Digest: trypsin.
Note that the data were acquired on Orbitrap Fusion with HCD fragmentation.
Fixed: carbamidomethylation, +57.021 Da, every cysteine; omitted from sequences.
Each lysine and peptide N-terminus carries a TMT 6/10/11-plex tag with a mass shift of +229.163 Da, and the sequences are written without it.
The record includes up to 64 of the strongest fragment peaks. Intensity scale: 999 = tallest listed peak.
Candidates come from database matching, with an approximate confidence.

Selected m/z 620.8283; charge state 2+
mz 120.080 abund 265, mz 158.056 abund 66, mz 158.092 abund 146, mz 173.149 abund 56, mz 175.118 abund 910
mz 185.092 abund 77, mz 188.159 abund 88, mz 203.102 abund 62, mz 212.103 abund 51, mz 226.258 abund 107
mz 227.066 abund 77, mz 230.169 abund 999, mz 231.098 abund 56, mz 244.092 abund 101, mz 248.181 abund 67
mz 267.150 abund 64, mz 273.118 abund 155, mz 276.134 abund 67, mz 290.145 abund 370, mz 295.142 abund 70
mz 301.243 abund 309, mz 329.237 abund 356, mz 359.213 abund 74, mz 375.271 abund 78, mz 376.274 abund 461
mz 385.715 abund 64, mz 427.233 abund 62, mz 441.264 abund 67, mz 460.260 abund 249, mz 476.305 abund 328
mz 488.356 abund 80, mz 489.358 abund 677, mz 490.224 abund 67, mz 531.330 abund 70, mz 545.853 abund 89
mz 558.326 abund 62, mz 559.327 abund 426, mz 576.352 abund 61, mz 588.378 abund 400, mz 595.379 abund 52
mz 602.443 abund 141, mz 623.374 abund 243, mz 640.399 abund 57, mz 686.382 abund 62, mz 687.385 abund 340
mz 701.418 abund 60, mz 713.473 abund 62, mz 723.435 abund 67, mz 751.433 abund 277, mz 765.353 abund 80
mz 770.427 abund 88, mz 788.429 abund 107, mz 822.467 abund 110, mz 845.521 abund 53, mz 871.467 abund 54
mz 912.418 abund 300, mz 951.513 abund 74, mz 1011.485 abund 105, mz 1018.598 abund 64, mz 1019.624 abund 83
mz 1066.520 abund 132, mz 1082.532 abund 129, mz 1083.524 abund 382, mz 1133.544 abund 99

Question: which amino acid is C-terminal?
That is arginine (R).

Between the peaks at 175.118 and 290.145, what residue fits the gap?
A difference of 115.027 is observed; it matches aspartate (D), residue mass 115.027.

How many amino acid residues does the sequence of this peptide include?
It has 8 residues.

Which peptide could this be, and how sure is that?
VFFQAEDR - 99%

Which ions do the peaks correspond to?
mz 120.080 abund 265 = imm. F, mz 158.056 abund 66 = n/a, mz 158.092 abund 146 = y1-17, mz 173.149 abund 56 = n/a, mz 175.118 abund 910 = y1
mz 185.092 abund 77 = n/a, mz 188.159 abund 88 = n/a, mz 203.102 abund 62 = n/a, mz 212.103 abund 51 = n/a, mz 226.258 abund 107 = n/a
mz 227.066 abund 77 = n/a, mz 230.169 abund 999 = cleaved tag, mz 231.098 abund 56 = n/a, mz 244.092 abund 101 = n/a, mz 248.181 abund 67 = n/a
mz 267.150 abund 64 = n/a, mz 273.118 abund 155 = y2-17, mz 276.134 abund 67 = n/a, mz 290.145 abund 370 = y2, mz 295.142 abund 70 = n/a
mz 301.243 abund 309 = a1, mz 329.237 abund 356 = b1, mz 359.213 abund 74 = n/a, mz 375.271 abund 78 = n/a, mz 376.274 abund 461 = n/a
mz 385.715 abund 64 = n/a, mz 427.233 abund 62 = n/a, mz 441.264 abund 67 = n/a, mz 460.260 abund 249 = n/a, mz 476.305 abund 328 = b2
mz 488.356 abund 80 = n/a, mz 489.358 abund 677 = n/a, mz 490.224 abund 67 = y4, mz 531.330 abund 70 = n/a, mz 545.853 abund 89 = n/a
mz 558.326 abund 62 = n/a, mz 559.327 abund 426 = n/a, mz 576.352 abund 61 = n/a, mz 588.378 abund 400 = n/a, mz 595.379 abund 52 = a3
mz 602.443 abund 141 = n/a, mz 623.374 abund 243 = b3, mz 640.399 abund 57 = n/a, mz 686.382 abund 62 = n/a, mz 687.385 abund 340 = n/a
mz 701.418 abund 60 = n/a, mz 713.473 abund 62 = n/a, mz 723.435 abund 67 = a4, mz 751.433 abund 277 = b4, mz 765.353 abund 80 = y6
mz 770.427 abund 88 = n/a, mz 788.429 abund 107 = n/a, mz 822.467 abund 110 = b5, mz 845.521 abund 53 = n/a, mz 871.467 abund 54 = n/a
mz 912.418 abund 300 = y7, mz 951.513 abund 74 = b6, mz 1011.485 abund 105 = n/a, mz 1018.598 abund 64 = n/a, mz 1019.624 abund 83 = n/a
mz 1066.520 abund 132 = n/a, mz 1082.532 abund 129 = n/a, mz 1083.524 abund 382 = n/a, mz 1133.544 abund 99 = n/a